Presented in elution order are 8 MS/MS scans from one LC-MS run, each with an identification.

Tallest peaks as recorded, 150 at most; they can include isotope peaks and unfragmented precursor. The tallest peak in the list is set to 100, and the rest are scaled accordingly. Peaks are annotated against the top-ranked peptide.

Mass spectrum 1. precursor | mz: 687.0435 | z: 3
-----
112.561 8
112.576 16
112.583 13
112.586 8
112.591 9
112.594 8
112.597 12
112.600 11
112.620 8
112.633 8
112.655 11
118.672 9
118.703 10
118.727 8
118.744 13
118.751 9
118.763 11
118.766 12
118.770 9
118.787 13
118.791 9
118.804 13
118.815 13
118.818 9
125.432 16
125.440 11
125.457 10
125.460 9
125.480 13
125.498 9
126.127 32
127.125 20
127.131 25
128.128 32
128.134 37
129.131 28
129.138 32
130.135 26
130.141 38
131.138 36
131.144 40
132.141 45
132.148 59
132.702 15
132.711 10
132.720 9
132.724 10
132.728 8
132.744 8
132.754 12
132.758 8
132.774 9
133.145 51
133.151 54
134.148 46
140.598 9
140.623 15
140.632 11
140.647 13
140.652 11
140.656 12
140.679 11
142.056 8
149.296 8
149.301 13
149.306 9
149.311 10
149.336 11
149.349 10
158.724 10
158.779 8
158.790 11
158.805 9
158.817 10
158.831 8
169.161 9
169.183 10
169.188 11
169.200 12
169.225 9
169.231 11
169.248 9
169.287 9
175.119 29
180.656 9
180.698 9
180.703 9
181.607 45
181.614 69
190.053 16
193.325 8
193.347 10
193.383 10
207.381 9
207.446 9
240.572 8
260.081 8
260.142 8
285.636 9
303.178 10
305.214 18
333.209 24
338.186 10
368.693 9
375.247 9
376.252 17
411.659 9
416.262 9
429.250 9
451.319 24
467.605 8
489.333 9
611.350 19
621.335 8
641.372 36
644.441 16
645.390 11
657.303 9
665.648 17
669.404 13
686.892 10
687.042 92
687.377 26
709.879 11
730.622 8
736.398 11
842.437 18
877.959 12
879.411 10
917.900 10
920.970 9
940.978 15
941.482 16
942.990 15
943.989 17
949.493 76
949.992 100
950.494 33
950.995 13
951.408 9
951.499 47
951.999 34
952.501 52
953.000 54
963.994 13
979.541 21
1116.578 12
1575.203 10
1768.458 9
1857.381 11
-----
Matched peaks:
* 175.12 = y1 +R
* 303.18 = y2 +Q
* 416.26 = y3 +L
* 641.37 = y5 +PQ
* 842.44 = y14(2+)
* 376.25 = b1 +[TMTpro]-A
* 489.33 = b2 +L
* 736.40 = b4 +SC[Carbamidomethyl]
* 709.88 = b10(2+)
* 979.54 = y8-NH3
* 1116.58 = b8-H2O
* 687.04 = prec(3+)
* 305.21 = tag ion
* 126.13 = reporter ion
* 127.13 = reporter ion
* 127.13 = reporter ion
* 128.13 = reporter ion
* 128.13 = reporter ion
* 129.13 = reporter ion
* 129.14 = reporter ion
* 130.14 = reporter ion
* 130.14 = reporter ion
* 131.14 = reporter ion
* 131.14 = reporter ion
* 132.14 = reporter ion
* 132.15 = reporter ion
* 133.15 = reporter ion
* 133.15 = reporter ion
* 134.15 = reporter ion
* 687.38 = prec(3+) M+1
Best candidate: [TMTpro]-ALSC[Carbamidomethyl]AQQAQRPQLQR
Estimated confidence: 90%

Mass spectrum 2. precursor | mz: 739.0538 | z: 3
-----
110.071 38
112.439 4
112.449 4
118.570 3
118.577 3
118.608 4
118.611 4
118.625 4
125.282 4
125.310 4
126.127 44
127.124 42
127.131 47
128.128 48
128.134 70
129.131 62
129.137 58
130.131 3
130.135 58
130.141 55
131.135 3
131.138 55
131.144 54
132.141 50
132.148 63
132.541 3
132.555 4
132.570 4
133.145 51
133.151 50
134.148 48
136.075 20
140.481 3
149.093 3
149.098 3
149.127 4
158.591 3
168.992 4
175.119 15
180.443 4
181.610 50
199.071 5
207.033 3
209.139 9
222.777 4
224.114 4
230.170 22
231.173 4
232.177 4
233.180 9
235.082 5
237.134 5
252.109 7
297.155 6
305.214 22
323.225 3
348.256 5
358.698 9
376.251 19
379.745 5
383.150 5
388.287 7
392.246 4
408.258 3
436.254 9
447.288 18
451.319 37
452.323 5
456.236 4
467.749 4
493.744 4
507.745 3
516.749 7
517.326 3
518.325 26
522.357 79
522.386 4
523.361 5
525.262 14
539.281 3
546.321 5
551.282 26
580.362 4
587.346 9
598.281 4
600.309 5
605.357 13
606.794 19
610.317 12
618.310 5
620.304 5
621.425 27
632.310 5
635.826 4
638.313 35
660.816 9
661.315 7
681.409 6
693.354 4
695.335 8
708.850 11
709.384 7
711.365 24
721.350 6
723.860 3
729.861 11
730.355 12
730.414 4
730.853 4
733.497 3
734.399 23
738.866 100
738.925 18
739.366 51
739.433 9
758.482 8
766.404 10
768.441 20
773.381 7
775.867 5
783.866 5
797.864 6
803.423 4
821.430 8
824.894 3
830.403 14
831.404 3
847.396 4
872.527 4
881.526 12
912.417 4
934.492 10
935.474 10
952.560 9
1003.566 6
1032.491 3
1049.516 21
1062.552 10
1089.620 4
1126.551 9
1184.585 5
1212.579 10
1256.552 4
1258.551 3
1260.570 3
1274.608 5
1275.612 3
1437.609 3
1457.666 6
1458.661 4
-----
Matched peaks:
* 451.32 = y1 +K[TMTpro]
* 522.36 = y2 +A
* 621.43 = y3 +V
* 758.48 = y4 +H
* 379.75 = y4(2+)
* 872.53 = y5 +N
* 1003.57 = y6 +M
* 376.25 = b1 +[TMTpro]-A
* 447.29 = b2 +A
* 518.33 = b3 +A
* 605.36 = b4 +S
* 734.40 = b5 +E
* 821.43 = b6 +S
* 935.47 = b7 +N
* 1049.52 = b8 +N
* 1212.58 = b9 +Y
* 1457.67 = b11 +MN
* 797.86 = b12(2+) +H
* 847.40 = b13(2+) +V
* 587.35 = b4-H2O
* 803.42 = b6-H2O
* 1032.49 = b8-NH3
* 348.26 = a1
* 1184.59 = a9
* 383.15 = int(MNH)
* 110.07 = imm H
* 136.08 = imm Y
* 305.21 = tag ion
* 126.13 = reporter ion
* 127.12 = reporter ion
* 127.13 = reporter ion
* 128.13 = reporter ion
* 128.13 = reporter ion
* 129.13 = reporter ion
* 129.14 = reporter ion
* 130.13 = reporter ion
* 130.14 = reporter ion
* 130.14 = reporter ion
* 131.14 = reporter ion
* 131.14 = reporter ion
* 131.14 = reporter ion
* 132.14 = reporter ion
* 132.15 = reporter ion
* 133.15 = reporter ion
* 133.15 = reporter ion
* 134.15 = reporter ion
* 452.32 = y1 M+1
* 523.36 = y2 M+1
* 1458.66 = b11 M+1
Best candidate: [TMTpro]-AAASESNNYMNHVAK[TMTpro]
Estimated confidence: 99%

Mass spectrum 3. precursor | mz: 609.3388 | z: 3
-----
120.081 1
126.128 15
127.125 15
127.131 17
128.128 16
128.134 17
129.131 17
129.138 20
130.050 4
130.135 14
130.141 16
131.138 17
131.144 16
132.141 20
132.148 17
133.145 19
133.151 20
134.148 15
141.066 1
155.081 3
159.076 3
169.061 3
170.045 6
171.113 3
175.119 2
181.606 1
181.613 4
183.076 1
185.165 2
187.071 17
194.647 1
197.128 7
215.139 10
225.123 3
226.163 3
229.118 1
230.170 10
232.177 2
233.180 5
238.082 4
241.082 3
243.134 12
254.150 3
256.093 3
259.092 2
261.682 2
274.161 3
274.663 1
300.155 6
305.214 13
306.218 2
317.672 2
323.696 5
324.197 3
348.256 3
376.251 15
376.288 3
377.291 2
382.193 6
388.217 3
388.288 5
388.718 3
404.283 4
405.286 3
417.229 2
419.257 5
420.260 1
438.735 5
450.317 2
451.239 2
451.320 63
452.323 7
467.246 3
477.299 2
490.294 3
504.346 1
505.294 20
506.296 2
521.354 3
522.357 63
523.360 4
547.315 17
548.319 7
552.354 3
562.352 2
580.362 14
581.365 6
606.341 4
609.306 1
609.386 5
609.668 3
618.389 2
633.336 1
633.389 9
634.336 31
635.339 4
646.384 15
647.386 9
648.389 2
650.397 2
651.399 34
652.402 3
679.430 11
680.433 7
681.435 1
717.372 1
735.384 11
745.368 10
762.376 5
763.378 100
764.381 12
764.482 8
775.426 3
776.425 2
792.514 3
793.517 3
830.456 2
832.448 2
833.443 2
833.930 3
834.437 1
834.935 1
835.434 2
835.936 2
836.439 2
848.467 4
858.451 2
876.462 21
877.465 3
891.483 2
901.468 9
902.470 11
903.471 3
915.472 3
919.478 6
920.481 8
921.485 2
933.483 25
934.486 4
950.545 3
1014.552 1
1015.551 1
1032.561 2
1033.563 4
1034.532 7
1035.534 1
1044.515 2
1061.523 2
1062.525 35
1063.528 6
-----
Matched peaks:
* 451.32 = y1 +K[TMTpro]
* 226.16 = y1(2+)
* 522.36 = y2 +A
* 261.68 = y2(2+)
* 651.40 = y3 +E
* 764.48 = y4 +L
* 950.55 = y6 +GE
* 376.25 = b1 +[TMTpro]-A
* 505.29 = b2 +E
* 634.34 = b3 +E
* 763.38 = b4 +E
* 876.46 = b5 +L
* 933.48 = b6 +G
* 1062.53 = b7 +E
* 504.35 = y2-H2O
* 633.39 = y3-H2O
* 717.37 = y10-NH3(2+)
* 745.37 = b4-H2O
* 858.45 = b5-H2O
* 915.47 = b6-H2O
* 1044.52 = b7-H2O
* 348.26 = a1
* 477.30 = a2
* 606.34 = a3
* 735.38 = a4
* 848.47 = a5
* 1034.53 = a7
* 159.08 = int(GE-CO)
* 169.06 = int(GE-H2O)
* 171.11 = int(LG)
* 187.07 = int(GE)
* 215.14 = int(EL-CO)
* 225.12 = int(EL-H2O)
* 241.08 = int(EE-H2O)
* 243.13 = int(EL)
* 259.09 = int(EE)
* 300.16 = int(ELG)
* 305.21 = tag ion
* 126.13 = reporter ion
* 127.13 = reporter ion
* 127.13 = reporter ion
* 128.13 = reporter ion
* 128.13 = reporter ion
* 129.13 = reporter ion
* 129.14 = reporter ion
* 130.14 = reporter ion
* 130.14 = reporter ion
* 131.14 = reporter ion
* 131.14 = reporter ion
* 132.14 = reporter ion
* 132.15 = reporter ion
* 133.15 = reporter ion
* 133.15 = reporter ion
* 134.15 = reporter ion
* 306.22 = tag ion M+1
* 452.32 = y1 M+1
* 506.30 = b2 M+1
* 523.36 = y2 M+1
* 635.34 = b3 M+1
* 652.40 = y3 M+1
* 764.38 = b4 M+1
* 877.47 = b5 M+1
* 934.49 = b6 M+1
* 1035.53 = a7 M+1
* 1063.53 = b7 M+1
Best candidate: [TMTpro]-AEEELGELEAK[TMTpro]
Estimated confidence: 99%
Further peaks fit a co-eluting peptide: [TMTpro]-NAGVEGSLIVEK[TMTpro] (3+), giving b2 490.29, b3 547.32, y2 580.36, b4 646.38, y3 679.43, b5 775.43, y4 792.51, b6 832.45, b7 919.48, b8 1032.56

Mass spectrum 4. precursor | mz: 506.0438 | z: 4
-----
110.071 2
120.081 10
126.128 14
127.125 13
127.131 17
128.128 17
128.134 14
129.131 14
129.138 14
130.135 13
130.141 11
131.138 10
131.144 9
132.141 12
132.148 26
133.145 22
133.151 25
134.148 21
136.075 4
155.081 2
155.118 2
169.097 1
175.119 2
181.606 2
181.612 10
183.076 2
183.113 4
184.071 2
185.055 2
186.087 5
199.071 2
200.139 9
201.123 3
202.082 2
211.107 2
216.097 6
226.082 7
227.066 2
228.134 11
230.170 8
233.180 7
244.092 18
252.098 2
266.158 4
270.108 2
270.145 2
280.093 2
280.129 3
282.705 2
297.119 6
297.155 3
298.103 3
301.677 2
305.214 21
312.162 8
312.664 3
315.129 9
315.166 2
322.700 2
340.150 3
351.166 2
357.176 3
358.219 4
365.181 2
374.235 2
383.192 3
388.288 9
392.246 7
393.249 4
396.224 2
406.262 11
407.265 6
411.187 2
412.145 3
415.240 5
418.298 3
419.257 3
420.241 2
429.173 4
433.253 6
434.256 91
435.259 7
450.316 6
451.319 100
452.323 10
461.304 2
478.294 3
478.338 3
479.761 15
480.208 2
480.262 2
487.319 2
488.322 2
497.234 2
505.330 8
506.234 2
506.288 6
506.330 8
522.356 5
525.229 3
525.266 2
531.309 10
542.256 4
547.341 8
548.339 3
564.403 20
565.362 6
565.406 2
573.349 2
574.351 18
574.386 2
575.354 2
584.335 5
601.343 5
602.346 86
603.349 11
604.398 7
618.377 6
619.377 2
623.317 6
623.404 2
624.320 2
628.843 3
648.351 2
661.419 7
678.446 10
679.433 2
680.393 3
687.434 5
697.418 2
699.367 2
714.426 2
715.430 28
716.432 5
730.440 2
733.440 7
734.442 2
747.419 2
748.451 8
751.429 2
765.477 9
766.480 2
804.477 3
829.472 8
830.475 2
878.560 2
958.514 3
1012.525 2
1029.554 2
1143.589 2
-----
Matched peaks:
* 451.32 = y1 +K[TMTpro]
* 564.40 = y2 +L
* 282.71 = y2(2+)
* 678.45 = y3 +N
* 765.48 = y4 +S
* 878.56 = y5 +L
* 434.26 = b1 +[TMTpro]-E
* 531.31 = b2 +P
* 602.35 = b3 +A
* 715.43 = b4 +L
* 829.47 = b5 +N
* 958.51 = b6 +E
* 1029.55 = b7 +A
* 1143.59 = b8 +N
* 661.42 = y3-NH3
* 748.45 = y4-NH3
* 374.24 = y4-H2O(2+)
* 584.34 = b3-H2O
* 697.42 = b4-H2O
* 1012.53 = b7-NH3
* 406.26 = a1
* 574.35 = a3
* 687.43 = a4
* 169.10 = int(PA)
* 183.11 = int(LS-H2O)
* 184.07 = int(SN-H2O)
* 186.09 = int(AN)
* 200.14 = int(LN-CO)
* 201.12 = int(LS)
* 202.08 = int(SN)
* 216.10 = int(NE-CO)
* 226.08 = int(NE-H2O)
* 228.13 = int(LN)
* 244.09 = int(NE)
* 297.12 = int(NEA-H2O)
* 297.16 = int(NLS-H2O)
* 315.13 = int(NEA)
* 315.17 = int(NLS)
* 357.18 = int(LNE)
* 396.22 = int(PALN)
* 429.17 = int(NEAN)
* 525.27 = int(PALNE)
* 305.21 = tag ion
* 126.13 = reporter ion
* 127.13 = reporter ion
* 127.13 = reporter ion
* 128.13 = reporter ion
* 128.13 = reporter ion
* 129.13 = reporter ion
* 129.14 = reporter ion
* 130.14 = reporter ion
* 130.14 = reporter ion
* 131.14 = reporter ion
* 131.14 = reporter ion
* 132.14 = reporter ion
* 132.15 = reporter ion
* 133.15 = reporter ion
* 133.15 = reporter ion
* 134.15 = reporter ion
* 407.27 = a1 M+1
* 435.26 = b1 M+1
* 452.32 = y1 M+1
* 565.41 = y2 M+1
* 575.35 = a3 M+1
* 603.35 = b3 M+1
* 716.43 = b4 M+1
* 766.48 = y4 M+1
* 830.48 = b5 M+1
Best candidate: [TMTpro]-EPALNEANLSNLK[TMTpro]
Estimated confidence: 99%

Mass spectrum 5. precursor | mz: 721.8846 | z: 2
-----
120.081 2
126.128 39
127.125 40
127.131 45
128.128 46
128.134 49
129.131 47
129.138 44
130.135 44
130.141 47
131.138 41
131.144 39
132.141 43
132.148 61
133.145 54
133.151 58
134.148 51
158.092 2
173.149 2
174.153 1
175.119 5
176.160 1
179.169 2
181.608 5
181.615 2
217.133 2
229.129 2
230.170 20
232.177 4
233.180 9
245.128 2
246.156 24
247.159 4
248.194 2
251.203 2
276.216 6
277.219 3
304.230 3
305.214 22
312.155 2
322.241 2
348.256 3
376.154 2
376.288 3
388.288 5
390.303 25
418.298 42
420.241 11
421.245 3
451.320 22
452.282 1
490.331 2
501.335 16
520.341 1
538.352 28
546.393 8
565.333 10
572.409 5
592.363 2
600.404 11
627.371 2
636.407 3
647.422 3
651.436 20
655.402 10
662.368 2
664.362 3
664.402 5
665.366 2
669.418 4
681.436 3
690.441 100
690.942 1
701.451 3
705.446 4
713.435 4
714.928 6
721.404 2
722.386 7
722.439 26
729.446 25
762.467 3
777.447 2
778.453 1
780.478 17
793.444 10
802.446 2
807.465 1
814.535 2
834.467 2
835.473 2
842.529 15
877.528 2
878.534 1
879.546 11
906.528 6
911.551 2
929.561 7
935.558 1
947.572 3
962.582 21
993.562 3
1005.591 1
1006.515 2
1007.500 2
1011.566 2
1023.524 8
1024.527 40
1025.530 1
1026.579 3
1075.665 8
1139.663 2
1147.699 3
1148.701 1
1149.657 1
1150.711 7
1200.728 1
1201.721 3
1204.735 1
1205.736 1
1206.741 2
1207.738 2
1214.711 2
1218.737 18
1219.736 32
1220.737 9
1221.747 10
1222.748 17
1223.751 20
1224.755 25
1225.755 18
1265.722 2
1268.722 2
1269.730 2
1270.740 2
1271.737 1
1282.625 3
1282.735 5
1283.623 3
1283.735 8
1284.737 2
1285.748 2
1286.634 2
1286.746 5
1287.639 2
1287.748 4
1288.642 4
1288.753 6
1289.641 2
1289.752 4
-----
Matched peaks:
* 175.12 = y1 +R
* 246.16 = y2 +A
* 1023.52 = y9
* 420.24 = b1 +[TMTpro]-D
* 664.36 = b3 +PF
* 777.45 = b4 +L
* 834.47 = b5 +G
* 158.09 = y1-NH3
* 229.13 = y2-NH3
* 120.08 = imm F
* 305.21 = tag ion
* 126.13 = reporter ion
* 127.13 = reporter ion
* 127.13 = reporter ion
* 128.13 = reporter ion
* 128.13 = reporter ion
* 129.13 = reporter ion
* 129.14 = reporter ion
* 130.14 = reporter ion
* 130.14 = reporter ion
* 131.14 = reporter ion
* 131.14 = reporter ion
* 132.14 = reporter ion
* 132.15 = reporter ion
* 133.15 = reporter ion
* 133.15 = reporter ion
* 134.15 = reporter ion
* 247.16 = y2 M+1
* 421.25 = b1 M+1
* 665.37 = b3 M+1
* 778.45 = b4 M+1
* 835.47 = b5 M+1
Best candidate: [TMTpro]-DPFLGFTDAR
Estimated confidence: 90%

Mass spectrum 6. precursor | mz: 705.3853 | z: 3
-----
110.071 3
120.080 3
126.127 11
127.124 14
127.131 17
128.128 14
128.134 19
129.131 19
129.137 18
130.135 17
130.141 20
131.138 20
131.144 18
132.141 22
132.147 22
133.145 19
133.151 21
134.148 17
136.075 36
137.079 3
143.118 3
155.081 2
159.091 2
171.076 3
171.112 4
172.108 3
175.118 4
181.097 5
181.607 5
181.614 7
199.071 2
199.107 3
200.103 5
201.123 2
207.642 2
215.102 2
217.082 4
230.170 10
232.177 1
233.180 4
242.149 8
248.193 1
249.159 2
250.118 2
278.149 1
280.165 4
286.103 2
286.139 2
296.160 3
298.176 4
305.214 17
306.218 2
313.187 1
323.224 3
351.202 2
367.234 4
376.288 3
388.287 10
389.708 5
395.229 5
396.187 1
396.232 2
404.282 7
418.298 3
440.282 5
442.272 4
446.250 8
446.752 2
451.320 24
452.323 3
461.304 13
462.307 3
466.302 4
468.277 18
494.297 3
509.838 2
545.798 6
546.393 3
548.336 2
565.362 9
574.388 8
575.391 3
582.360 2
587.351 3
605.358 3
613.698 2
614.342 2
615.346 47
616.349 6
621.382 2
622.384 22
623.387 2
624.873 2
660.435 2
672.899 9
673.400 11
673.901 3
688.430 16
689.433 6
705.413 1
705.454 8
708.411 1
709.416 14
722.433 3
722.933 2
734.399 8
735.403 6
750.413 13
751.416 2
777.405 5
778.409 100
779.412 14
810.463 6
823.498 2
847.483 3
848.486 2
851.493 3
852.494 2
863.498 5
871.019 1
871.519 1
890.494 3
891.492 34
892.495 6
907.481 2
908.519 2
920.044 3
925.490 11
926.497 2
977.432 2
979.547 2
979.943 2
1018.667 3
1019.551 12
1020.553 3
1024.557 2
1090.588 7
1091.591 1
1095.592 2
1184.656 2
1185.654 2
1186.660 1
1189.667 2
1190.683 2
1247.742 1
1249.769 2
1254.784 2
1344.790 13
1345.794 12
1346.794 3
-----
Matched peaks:
* 451.32 = y1 +K[TMTpro]
* 565.36 = y2 +N
* 622.38 = y3 +G
* 709.42 = y4 +S
* 810.46 = y5 +T
* 925.49 = y6 +D
* 1024.56 = y7 +V
* 1095.59 = y8 +A
* 446.25 = y10(3+) +IQ
* 468.28 = b1 +[TMTpro]-Y
* 615.35 = b2 +F
* 778.41 = b3 +Y
* 891.49 = b4 +I
* 1019.55 = b5 +Q
* 1090.59 = b6 +A
* 1189.67 = b7 +V
* 548.34 = y2-NH3
* 605.36 = y3-NH3
* 907.48 = y6-H2O
* 440.28 = a1
* 587.35 = a2
* 863.50 = a4
* 143.12 = int(AV-CO)
* 171.11 = int(AV)
* 172.11 = int(QA-CO)
* 199.07 = int(DT-H2O)
* 200.10 = int(QA)
* 215.10 = int(VD)
* 217.08 = int(DT)
* 242.15 = int(IQ)
* 286.14 = int(AVD)
* 313.19 = int(IQA)
* 120.08 = imm F
* 136.08 = imm Y
* 305.21 = tag ion
* 126.13 = reporter ion
* 127.12 = reporter ion
* 127.13 = reporter ion
* 128.13 = reporter ion
* 128.13 = reporter ion
* 129.13 = reporter ion
* 129.14 = reporter ion
* 130.14 = reporter ion
* 130.14 = reporter ion
* 131.14 = reporter ion
* 131.14 = reporter ion
* 132.14 = reporter ion
* 132.15 = reporter ion
* 133.15 = reporter ion
* 133.15 = reporter ion
* 134.15 = reporter ion
* 137.08 = imm Y M+1
* 306.22 = tag ion M+1
* 452.32 = y1 M+1
* 616.35 = b2 M+1
* 623.39 = y3 M+1
* 779.41 = b3 M+1
* 892.50 = b4 M+1
* 926.50 = y6 M+1
* 1020.55 = b5 M+1
* 1091.59 = b6 M+1
Best candidate: [TMTpro]-YFYIQAVDTSGNK[TMTpro]
Estimated confidence: 99%

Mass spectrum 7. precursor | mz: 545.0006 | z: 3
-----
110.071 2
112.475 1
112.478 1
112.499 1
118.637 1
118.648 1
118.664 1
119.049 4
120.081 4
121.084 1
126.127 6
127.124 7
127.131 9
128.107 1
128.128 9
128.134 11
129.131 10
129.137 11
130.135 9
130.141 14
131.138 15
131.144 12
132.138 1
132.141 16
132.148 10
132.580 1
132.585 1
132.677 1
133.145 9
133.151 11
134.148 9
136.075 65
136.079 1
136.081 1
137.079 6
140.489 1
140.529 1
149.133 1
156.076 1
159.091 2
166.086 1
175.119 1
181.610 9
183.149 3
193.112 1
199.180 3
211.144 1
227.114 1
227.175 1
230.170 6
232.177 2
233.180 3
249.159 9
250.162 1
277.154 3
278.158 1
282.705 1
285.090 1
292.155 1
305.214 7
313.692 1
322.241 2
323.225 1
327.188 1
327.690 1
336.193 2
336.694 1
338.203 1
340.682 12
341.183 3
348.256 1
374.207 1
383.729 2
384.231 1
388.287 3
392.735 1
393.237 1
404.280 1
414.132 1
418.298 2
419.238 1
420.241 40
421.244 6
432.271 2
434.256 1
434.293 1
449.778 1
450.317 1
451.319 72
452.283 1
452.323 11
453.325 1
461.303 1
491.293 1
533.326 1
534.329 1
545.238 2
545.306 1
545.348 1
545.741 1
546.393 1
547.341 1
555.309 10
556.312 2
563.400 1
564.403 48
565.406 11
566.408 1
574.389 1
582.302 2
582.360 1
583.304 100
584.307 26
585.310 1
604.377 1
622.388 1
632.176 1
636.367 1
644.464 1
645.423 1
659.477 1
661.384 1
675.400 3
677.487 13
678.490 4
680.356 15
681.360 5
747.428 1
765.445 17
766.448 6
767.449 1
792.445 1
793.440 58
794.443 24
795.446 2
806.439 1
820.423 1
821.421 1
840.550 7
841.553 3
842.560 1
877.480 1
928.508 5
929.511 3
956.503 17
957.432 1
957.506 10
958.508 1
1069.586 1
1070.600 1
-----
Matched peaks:
* 451.32 = y1 +K[TMTpro]
* 564.40 = y2 +L
* 282.71 = y2(2+)
* 677.49 = y3 +L
* 840.55 = y4 +Y
* 420.24 = b1 +[TMTpro]-D
* 583.30 = b2 +Y
* 680.36 = b3 +P
* 793.44 = b4 +I
* 956.50 = b5 +Y
* 1069.59 = b6 +L
* 434.29 = y1-NH3
* 546.39 = y2-H2O
* 659.48 = y3-H2O
* 555.31 = a2
* 765.45 = a4
* 928.51 = a5
* 183.15 = int(PI-CO)
* 199.18 = int(LL-CO)
* 211.14 = int(PI)
* 227.18 = int(LL)
* 249.16 = int(IY-CO)
* 277.15 = int(IY)
* 374.21 = int(YPI)
* 136.08 = imm Y
* 305.21 = tag ion
* 126.13 = reporter ion
* 127.12 = reporter ion
* 127.13 = reporter ion
* 128.13 = reporter ion
* 128.13 = reporter ion
* 129.13 = reporter ion
* 129.14 = reporter ion
* 130.14 = reporter ion
* 130.14 = reporter ion
* 131.14 = reporter ion
* 131.14 = reporter ion
* 132.14 = reporter ion
* 132.14 = reporter ion
* 132.15 = reporter ion
* 133.15 = reporter ion
* 133.15 = reporter ion
* 134.15 = reporter ion
* 137.08 = imm Y M+1
* 250.16 = int(IY-CO) M+1
* 278.16 = int(IY) M+1
* 421.24 = b1 M+1
* 452.32 = y1 M+1
* 453.33 = y1 M+2
* 556.31 = a2 M+1
* 565.41 = y2 M+1
* 566.41 = y2 M+2
* 584.31 = b2 M+1
* 585.31 = b2 M+2
* 678.49 = y3 M+1
* 681.36 = b3 M+1
* 766.45 = a4 M+1
* 767.45 = a4 M+2
* 794.44 = b4 M+1
* 795.45 = b4 M+2
* 841.55 = y4 M+1
* 842.56 = y4 M+2
* 929.51 = a5 M+1
* 957.51 = b5 M+1
* 958.51 = b5 M+2
Best candidate: [TMTpro]-DYPIYLLK[TMTpro]
Estimated confidence: 99%

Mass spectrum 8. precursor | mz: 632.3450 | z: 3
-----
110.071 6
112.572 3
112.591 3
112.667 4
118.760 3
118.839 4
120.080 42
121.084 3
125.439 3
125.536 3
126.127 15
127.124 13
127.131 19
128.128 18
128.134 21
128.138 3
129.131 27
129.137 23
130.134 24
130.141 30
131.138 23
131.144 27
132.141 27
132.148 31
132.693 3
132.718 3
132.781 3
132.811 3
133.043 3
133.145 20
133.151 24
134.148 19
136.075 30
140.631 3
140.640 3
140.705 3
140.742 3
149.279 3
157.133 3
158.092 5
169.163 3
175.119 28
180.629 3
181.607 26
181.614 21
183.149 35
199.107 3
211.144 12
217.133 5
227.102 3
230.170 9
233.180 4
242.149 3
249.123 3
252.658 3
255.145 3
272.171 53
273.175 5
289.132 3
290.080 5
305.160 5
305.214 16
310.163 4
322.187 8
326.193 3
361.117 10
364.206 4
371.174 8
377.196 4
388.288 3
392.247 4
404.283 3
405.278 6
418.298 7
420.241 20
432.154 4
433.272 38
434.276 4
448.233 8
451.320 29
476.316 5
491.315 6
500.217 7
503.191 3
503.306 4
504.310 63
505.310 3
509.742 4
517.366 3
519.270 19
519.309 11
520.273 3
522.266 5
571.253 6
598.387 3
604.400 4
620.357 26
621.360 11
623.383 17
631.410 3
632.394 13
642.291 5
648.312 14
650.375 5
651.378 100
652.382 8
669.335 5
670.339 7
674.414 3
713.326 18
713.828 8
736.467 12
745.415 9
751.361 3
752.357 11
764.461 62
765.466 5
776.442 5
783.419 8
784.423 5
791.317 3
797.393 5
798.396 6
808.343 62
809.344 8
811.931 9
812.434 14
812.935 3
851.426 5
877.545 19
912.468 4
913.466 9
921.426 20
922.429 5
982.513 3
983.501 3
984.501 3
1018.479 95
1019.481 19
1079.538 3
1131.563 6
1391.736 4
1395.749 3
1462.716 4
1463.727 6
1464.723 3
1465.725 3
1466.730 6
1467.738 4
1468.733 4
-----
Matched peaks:
* 175.12 = y1 +R
* 377.20 = y3 +AM
* 448.23 = y4 +A
* 519.27 = y5 +A
* 648.31 = y6 +E
* 808.34 = y7 +C[Carbamidomethyl]
* 921.43 = y8 +I
* 1018.48 = y9 +P
* 509.74 = y9(2+)
* 1131.56 = y10 +L
* 433.27 = b1 +[TMTpro]-Q
* 504.31 = b2 +A
* 651.38 = b3 +F
* 764.46 = b4 +L
* 877.55 = b5 +L
* 158.09 = y1-NH3
* 289.13 = y2-NH3
* 791.32 = y7-NH3
* 405.28 = a1
* 476.32 = a2
* 623.38 = a3
* 736.47 = a4
* 183.15 = int(LP-CO)
* 211.14 = int(LP)
* 290.08 = int(C[Carbamidomethyl]E)
* 361.12 = int(C[Carbamidomethyl]EA)
* 371.17 = int(PIC[Carbamidomethyl])
* 432.15 = int(C[Carbamidomethyl]EAA)
* 500.22 = int(PIC[Carbamidomethyl]E)
* 571.25 = int(PIC[Carbamidomethyl]EA)
* 642.29 = int(PIC[Carbamidomethyl]EAA)
* 120.08 = imm F
* 133.04 = imm C(cam)
* 305.21 = tag ion
* 126.13 = reporter ion
* 127.12 = reporter ion
* 127.13 = reporter ion
* 128.13 = reporter ion
* 128.13 = reporter ion
* 128.14 = reporter ion
* 129.13 = reporter ion
* 129.14 = reporter ion
* 130.13 = reporter ion
* 130.14 = reporter ion
* 131.14 = reporter ion
* 131.14 = reporter ion
* 132.14 = reporter ion
* 132.15 = reporter ion
* 133.15 = reporter ion
* 133.15 = reporter ion
* 134.15 = reporter ion
* 121.08 = imm F M+1
* 434.28 = b1 M+1
* 505.31 = b2 M+1
* 520.27 = y5 M+1
* 652.38 = b3 M+1
* 765.47 = b4 M+1
* 809.34 = y7 M+1
* 922.43 = y8 M+1
* 1019.48 = y9 M+1
Best candidate: [TMTpro]-QAFLLPIC[Carbamidomethyl]EAAAMR
Estimated confidence: 99%
Further peaks fit a co-eluting peptide: [TMTpro]-SLDYEALQAFEFR (3+), giving y2 322.19, b3 620.36, y5 669.34, b4 783.42, y6 797.39, b5 912.47, b6 983.50

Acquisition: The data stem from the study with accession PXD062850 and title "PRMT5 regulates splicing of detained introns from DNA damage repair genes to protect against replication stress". This sample is of Homo sapiens origin. The study asks why Merkel cell carcinoma cells are sensitive to PRMT5 inhibition. Cells were treated with a PRMT5 inhibitor for 4, 8 or 12 days and profiled by multiplexed TMT proteomics, alongside CRISPR screening and transcriptome analysis of detained intron splicing. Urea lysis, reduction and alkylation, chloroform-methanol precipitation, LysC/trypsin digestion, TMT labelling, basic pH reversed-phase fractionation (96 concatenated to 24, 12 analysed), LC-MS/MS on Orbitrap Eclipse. Proteolysis was carried out with trypsin. Instrument used: Orbitrap Eclipse. Fragmentation used: HCD.